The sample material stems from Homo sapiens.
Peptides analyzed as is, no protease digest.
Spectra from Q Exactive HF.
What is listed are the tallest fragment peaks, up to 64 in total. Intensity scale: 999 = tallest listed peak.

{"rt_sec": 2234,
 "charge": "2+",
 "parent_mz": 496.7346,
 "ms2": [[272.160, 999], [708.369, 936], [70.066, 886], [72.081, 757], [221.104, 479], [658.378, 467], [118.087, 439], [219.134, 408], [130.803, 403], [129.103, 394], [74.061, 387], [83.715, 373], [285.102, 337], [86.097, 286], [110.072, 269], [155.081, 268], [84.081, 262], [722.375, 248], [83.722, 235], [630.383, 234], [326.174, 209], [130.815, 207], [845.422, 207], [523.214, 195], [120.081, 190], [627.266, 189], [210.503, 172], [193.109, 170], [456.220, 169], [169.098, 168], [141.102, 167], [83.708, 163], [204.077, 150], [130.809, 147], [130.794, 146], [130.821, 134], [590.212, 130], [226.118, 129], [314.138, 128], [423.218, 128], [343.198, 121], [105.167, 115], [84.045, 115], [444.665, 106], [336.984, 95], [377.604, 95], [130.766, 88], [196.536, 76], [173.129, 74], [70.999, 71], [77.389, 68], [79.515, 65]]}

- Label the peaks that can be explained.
  * 72.081 = imm V
* 74.061 = imm T
* 110.072 = imm H
* 118.087 = y1
* 120.081 = imm F
* 219.134 = y2
* 221.104 = b2-64
* 285.102 = b2
* 314.138 = b5^2
* 423.218 = y7^2
* 627.266 = b5
* 708.369 = y6
* 845.422 = y7

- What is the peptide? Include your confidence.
  M[Oxidation]HARDFTV [99%]

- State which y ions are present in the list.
  y1, y2, y6 and y7.